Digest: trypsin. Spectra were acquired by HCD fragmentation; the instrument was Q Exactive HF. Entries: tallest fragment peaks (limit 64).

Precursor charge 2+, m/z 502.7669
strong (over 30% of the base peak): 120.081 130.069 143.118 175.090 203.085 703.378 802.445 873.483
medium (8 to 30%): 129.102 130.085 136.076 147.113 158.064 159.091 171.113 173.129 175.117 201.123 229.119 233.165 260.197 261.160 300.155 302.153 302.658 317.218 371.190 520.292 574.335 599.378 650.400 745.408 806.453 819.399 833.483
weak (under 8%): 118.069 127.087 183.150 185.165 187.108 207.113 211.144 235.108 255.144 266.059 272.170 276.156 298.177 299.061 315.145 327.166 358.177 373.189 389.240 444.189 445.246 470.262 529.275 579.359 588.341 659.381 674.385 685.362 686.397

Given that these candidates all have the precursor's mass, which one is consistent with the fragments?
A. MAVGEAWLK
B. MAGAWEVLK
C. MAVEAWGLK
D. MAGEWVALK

C - MAVEAWGLK.

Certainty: 0.99
Ion assignments: y1-H2O 129.102, y1-NH3 130.085, internal-AV-CO 143.118, y1 147.113, immonium W 159.091, internal-AV 171.113, a2 175.090, internal-VE-CO 201.123, b2 203.085, internal-VE 229.119, y2 260.197, internal-AVE 300.155, b3 302.153, internal-AWG 315.145, y3 317.218, internal-AVEA 371.190, internal-EAWG 444.189, y5 574.335, y6-H2O 685.362, y6 703.378, y7 802.445, y8 873.483